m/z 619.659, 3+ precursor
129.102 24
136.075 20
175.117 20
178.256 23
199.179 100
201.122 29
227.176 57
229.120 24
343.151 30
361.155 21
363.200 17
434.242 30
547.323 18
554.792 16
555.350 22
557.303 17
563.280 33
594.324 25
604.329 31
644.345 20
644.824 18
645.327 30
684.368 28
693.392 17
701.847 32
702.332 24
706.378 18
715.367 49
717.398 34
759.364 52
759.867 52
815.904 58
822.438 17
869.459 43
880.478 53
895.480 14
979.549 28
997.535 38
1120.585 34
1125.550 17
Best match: LLLDNYQQGQHLASTR
Confidence: 0.99
Mods: none; Share of listed intensity explained: 56%; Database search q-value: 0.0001; Precursor neutral mass: 1855.955 Da; Order not shown by the fragments: Y6-Q7, G9-Q10, S14-T15
Fragment ions: y1 (175.117); y3 (363.200); y4 (434.242); y5 (547.323); y6 (684.368); y8 (869.459); y9 (997.535); y11²⁺ (644.824); y12²⁺ (701.847); y13²⁺ (759.364); y14²⁺ (815.904); b2 (227.176); b6-NH3 (715.367); a2 (199.179); int LD-CO (201.122); int LD (229.120); immonium Y (136.075); y13²⁺ iso1 (759.867)

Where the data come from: Sample conditions: organism: Saccharomyces cerevisiae. The peptides come from proteins digested with trypsin. Fragmentation technique: HCD.